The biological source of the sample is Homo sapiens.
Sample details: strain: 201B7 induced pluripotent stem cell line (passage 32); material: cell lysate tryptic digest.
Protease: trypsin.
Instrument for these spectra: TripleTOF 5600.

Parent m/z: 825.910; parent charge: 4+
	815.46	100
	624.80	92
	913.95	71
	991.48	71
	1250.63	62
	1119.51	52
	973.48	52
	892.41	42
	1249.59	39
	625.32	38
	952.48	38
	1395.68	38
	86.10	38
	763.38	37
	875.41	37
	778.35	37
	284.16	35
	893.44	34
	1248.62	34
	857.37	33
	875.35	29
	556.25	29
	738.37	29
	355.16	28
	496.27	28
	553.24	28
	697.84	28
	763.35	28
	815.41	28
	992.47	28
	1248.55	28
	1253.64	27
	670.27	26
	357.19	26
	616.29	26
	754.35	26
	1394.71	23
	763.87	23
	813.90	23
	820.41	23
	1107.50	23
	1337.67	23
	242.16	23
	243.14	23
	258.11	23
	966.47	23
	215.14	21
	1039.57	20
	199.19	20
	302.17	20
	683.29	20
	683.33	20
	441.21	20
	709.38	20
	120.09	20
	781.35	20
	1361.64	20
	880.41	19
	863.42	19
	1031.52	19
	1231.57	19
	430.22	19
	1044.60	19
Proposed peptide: GPQGPGGGGINVQEILTSIMGSPNSHPSEELLK [90%]
Modifications: none | Molecular formula: C141H230N40O49S | Theoretical neutral mass: 3299.6456 Da | Matched intensity: 36% | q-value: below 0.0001 | Protein: Serine/threonine-protein phosphatase 1 regulatory subunit 10 (PPP1R10, Q96QC0) | Position in protein: 570-602
What each peak is: 815.46 = y7 | 913.95 = y17^2 | 991.48 = b12 | 1250.63 = y11 | 973.48 = b12-H2O | 892.41 = b11 | 1395.68 = y27-NH3^2 | 763.38 = y14^2 | 875.41 = b11-NH3 | 1248.62 = b14 | 697.84 = y13^2 | 1253.64 = y23-NH3^2 | 754.35 = y14-H2O^2 | 1394.71 = y13 | 1337.67 = y12 | 863.42 = y16^2 | 1231.57 = b14-NH3